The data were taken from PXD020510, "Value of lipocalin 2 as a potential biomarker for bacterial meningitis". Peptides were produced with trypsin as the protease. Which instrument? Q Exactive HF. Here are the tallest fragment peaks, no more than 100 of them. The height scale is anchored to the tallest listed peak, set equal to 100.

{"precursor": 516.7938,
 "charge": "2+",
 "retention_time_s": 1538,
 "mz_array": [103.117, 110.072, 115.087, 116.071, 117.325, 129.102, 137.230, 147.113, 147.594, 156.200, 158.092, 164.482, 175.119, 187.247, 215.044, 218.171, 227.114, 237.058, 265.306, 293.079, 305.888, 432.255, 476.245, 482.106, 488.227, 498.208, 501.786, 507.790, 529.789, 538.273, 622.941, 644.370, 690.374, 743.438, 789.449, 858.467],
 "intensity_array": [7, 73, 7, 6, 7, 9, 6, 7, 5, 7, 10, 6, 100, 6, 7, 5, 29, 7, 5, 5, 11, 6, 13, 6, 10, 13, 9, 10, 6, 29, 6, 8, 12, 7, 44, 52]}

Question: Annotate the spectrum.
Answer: 175.119 (y1 +R), 476.245 (y4 +SVD), 690.374 (y6 +TI), 789.449 (y7 +V), 644.370 (b6), 743.438 (b7 +V), 858.467 (b8 +D), 158.092 (y1-NH3), 227.114 (b2-NH3), 507.790 (parent-H2O++)

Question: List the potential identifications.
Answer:
#1 SRVTISVDR (99%)

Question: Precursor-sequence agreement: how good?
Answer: With a calculated m/z of 516.7935, the error comes to +0.7 ppm.

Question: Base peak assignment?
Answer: m/z 175.119 is assigned as y1, that is, the last residue (R), charge 1+.

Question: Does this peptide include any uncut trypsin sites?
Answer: 1 missed: after R2.

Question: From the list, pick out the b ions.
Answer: b6, b7 and b8.